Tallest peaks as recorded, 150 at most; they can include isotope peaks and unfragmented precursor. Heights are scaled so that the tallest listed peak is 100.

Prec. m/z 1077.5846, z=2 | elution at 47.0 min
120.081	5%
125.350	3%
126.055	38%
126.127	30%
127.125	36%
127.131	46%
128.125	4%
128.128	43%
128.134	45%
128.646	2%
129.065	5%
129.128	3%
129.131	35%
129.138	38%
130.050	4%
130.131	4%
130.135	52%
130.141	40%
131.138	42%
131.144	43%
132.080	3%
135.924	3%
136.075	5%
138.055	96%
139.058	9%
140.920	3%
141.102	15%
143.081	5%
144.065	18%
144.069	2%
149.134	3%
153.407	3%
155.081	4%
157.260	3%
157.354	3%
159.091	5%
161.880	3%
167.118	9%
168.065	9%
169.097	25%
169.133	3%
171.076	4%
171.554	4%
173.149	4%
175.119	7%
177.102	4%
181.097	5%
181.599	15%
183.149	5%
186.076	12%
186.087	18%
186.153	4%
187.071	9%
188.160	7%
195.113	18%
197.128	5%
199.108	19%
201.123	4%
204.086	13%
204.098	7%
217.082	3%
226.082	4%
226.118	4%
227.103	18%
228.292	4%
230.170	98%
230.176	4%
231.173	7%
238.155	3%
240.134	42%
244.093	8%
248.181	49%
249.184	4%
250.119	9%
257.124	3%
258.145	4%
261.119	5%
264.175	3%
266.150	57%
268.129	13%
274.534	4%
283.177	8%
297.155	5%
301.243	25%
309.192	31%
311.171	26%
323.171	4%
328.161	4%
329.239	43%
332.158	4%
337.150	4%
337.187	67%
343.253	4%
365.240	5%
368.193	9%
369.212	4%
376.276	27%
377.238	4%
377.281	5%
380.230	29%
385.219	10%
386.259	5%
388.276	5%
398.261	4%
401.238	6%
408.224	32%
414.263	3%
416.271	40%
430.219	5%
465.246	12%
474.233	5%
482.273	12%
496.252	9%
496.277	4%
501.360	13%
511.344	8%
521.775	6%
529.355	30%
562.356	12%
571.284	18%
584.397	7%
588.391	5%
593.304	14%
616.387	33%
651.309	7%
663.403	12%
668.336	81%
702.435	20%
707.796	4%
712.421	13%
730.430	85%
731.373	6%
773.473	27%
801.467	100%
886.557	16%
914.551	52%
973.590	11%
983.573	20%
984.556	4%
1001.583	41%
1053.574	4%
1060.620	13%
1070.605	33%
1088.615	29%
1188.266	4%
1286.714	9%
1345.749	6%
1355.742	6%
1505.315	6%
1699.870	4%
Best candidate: [+229.1629]-VSLSNALSSPTSLPPAAAGQG (99%)
PTMs: a TMT 6/10/11-plex tag on the N-terminus
Molecular formula: C90[13C]4H157N24[15N]O32
Explained intensity: 68%
Cleavages seen: 16 of 20
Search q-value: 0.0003
What each peak is: 204.098 = y2 | 261.119 = y3 | 332.158 = y4 | 474.233 = y6 | 571.284 = y7 | 668.336 = y8 | 329.239 = b1 | 416.271 = b2 | 529.355 = b3 | 616.387 = b4 | 730.430 = b5 | 801.467 = b6 | 914.551 = b7 | 1001.583 = b8 | 1088.615 = b9 | 1286.714 = b11 | 186.087 = y2-H2O | 187.071 = y2-NH3 | 244.093 = y3-NH3 | 651.309 = y8-NH3 | 398.261 = b2-H2O | 511.344 = b3-H2O | 712.421 = b5-H2O | 983.573 = b8-H2O | 984.556 = b8-NH3 | 1070.605 = b9-H2O | 1355.742 = b12-H2O | 301.243 = a1 | 388.276 = a2 | 501.360 = a3 | 588.391 = a4 | 702.435 = a5 | 773.473 = a6 | 886.557 = a7 | 973.590 = a8 | 1060.620 = a9 | 240.134 = int(PAA) | 257.124 = int(AGQ) | 266.150 = int(PPA) | 311.171 = int(PAAA) | 328.161 = int(AAGQ) | 337.187 = int(PPAA) | 368.193 = int(PAAAG) | 408.224 = int(PPAAA) | 465.246 = int(PPAAAG) | 496.252 = int(PAAAGQ) | 496.277 = int(PTSLP) | 230.170 = tag ion | 126.127 = reporter ion | 127.125 = reporter ion | 127.131 = reporter ion | 128.125 = reporter ion | 128.128 = reporter ion | 128.134 = reporter ion | 129.128 = reporter ion | 129.131 = reporter ion | 129.138 = reporter ion | 130.131 = reporter ion | 130.135 = reporter ion | 130.141 = reporter ion | 131.138 = reporter ion | 131.144 = reporter ion | 231.173 = tag ion M+1

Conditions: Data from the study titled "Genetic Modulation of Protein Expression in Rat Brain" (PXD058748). Sample origin: Rattus norvegicus. Conditions of this sample: material: whole brain. The enzyme used for digestion was trypsin. Instrument used: Orbitrap Fusion. Fragmentation used: HCD.